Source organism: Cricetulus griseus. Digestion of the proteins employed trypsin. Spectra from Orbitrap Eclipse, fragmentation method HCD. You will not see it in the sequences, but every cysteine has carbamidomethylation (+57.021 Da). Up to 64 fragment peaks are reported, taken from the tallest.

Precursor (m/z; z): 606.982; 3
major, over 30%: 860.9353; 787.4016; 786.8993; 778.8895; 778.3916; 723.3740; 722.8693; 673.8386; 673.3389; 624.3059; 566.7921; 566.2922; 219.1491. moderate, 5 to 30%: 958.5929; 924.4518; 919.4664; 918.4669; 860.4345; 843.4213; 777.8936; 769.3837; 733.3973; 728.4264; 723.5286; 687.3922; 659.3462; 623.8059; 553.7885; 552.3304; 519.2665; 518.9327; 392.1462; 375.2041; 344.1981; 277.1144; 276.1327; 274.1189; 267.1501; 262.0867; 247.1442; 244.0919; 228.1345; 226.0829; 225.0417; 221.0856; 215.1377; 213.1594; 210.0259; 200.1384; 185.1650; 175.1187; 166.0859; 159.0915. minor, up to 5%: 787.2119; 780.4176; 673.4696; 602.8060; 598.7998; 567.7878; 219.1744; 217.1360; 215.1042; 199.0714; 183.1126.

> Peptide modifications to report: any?
No, none to report.

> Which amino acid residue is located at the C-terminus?
It is arginine (R).

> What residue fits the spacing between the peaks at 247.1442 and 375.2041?
Observed 128.0599, residue mass 128.0586, matched to glutamine (Q).

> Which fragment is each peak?
778.8895 is y13-17^2 isotope, 673.8386 is y11^2 isotope, 219.1491 is a2, 722.8693 is y12^2, 673.3389 is y11^2, 778.3916 is y13-17^2, 566.7921 is y9^2 isotope, 786.8993 is y13^2, 566.2922 is y9^2, 623.8059 is y10^2, 375.2041 is b3, 247.1442 is b2, 175.1187 is y1, 777.8936 is y13-18^2, 344.1981 is y5^2, 860.4345 is y14^2, 687.3922 is y5

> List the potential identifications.
VFQVVDSIEDEVQRR
Confidence in the match: near certain, 99%

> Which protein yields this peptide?
Phenylalanine--tRNA ligase alpha subunit (Farsa, G3HCX7), residues 125 to 139.

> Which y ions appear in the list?
y1, y5, y9, y10, y11, y12, y13 and y14.

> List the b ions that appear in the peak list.
b2 and b3.